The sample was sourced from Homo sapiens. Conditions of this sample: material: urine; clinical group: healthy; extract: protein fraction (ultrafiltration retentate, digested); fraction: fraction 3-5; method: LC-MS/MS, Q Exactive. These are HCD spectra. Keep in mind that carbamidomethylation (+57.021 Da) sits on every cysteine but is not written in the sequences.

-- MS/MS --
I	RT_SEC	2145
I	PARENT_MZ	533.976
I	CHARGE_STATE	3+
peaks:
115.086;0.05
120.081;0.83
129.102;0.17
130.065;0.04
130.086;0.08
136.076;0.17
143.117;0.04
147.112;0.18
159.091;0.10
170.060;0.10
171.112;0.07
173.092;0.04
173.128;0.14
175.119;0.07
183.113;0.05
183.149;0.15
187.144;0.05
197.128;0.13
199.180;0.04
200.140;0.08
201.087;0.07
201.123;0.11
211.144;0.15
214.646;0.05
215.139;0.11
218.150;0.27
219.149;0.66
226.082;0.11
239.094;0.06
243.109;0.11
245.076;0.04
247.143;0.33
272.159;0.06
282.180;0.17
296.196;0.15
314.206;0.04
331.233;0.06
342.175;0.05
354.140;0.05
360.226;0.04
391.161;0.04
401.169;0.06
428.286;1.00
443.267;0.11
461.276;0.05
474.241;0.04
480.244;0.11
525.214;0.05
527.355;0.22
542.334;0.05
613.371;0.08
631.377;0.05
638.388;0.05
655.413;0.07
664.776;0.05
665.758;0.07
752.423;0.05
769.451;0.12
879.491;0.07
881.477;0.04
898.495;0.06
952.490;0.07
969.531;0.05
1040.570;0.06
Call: FVLTVAAENQVPLAK (secure, 99%)
Modified residues: none | Molecular formula: C74H122N18O21 | Calculated mass: 1598.9032 Da | Species: Homo sapiens | Observed mass: 1598.906 Da
Matched peaks: [(120.081, "imm(F)"), (129.102, "y1-H2O"), (130.086, "y1-NH3"), (143.117, "VA-CO internal"), (147.112, "y1"), (171.112, "VA internal"), (173.092, "AE-CO internal"), (183.149, "PL-CO internal"), (187.144, "LT-CO internal"), (197.128, "VP internal"), (200.140, "y2-H2O"), (201.087, "AE internal"), (201.123, "y2-NH3"), (211.144, "PL internal"), (214.646, "y4^2+"), (215.139, "LT internal"), (218.150, "y2"), (219.149, "a2"), (243.109, "NQ internal"), (247.143, "b2"), (272.159, "TVA internal"), (282.180, "PLA internal"), (314.206, "y3-NH3"), (331.233, "y3"), (342.175, "NQV internal"), (360.226, "b3"), (428.286, "y4"), (443.267, "b4-H2O"), (461.276, "b4"), (527.355, "y5"), (542.334, "b5-H2O"), (613.371, "b6-H2O"), (631.377, "b6"), (638.388, "y6-NH3"), (655.413, "y6"), (752.423, "y7-NH3"), (769.451, "y7"), (881.477, "y8-NH3"), (898.495, "y8"), (969.531, "y9"), (1040.570, "y10")]